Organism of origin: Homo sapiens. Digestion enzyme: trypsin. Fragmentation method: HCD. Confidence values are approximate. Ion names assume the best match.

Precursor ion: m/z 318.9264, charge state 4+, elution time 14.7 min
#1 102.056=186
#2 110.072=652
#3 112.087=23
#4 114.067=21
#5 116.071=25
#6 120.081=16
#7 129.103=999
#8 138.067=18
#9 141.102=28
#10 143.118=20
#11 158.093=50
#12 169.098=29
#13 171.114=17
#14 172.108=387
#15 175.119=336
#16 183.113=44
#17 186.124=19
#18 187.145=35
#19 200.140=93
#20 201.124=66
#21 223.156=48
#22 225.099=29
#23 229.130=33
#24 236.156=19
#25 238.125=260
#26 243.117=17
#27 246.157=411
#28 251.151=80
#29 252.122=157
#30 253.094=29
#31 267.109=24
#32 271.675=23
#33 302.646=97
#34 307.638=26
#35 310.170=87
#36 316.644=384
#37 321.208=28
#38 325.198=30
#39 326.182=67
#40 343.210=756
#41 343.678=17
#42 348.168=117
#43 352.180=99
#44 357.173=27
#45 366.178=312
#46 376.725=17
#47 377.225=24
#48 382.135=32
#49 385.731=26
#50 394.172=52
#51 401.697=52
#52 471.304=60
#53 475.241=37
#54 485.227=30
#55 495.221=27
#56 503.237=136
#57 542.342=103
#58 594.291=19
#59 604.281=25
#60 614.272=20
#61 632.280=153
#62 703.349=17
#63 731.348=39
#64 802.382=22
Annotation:
- y1, 175.119
- y2, 246.157
- y3, 343.210
- y3^2, 172.108
- y4, 471.304
- y4^2, 236.156
- y5, 542.342
- y5^2, 271.675
- y6^2, 321.208
- y7^2, 385.731
- b2, 251.151
- b3, 366.178
- b4, 503.237
- b4^2, 252.122
- b5, 632.280
- b5^2, 316.644
- b6, 731.348
- b7, 802.382
- b7^2, 401.697
- y1-17, 158.093
- y2-17, 229.130
- y3-18, 325.198
- y3-17, 326.182
- y7-18^2, 376.725
- b3-18, 348.168
- b4-18, 485.227
- b4-18^2, 243.117
- b5-18, 614.272
- b5-18^2, 307.638
- b6-18^2, 357.173
- a2, 223.156
- a4, 475.241
- a5, 604.281
- a6, 703.349
- internal PA-28, 141.102
- internal VA-28, 143.118
- internal PA, 169.098
- internal VA, 171.114
- internal AK, 200.140
- internal DH-28, 225.099
- internal DH, 253.094
- internal HE, 267.109
- internal DHE, 382.135
- internal LDHE, 495.221
- imm(E), 102.056
- imm(H), 110.072
- imm(R-17), 112.087
Assignment: HLDHEVAKPAR (confidence 0.99)
PTMs: none
Precursor error: +2.4 ppm
Explained intensity: 73%
Bond coverage: 9 of 10
Taxon: Homo sapiens
Precursor neutral mass: 1271.676 Da
Residues the ladder does not order: H1-L2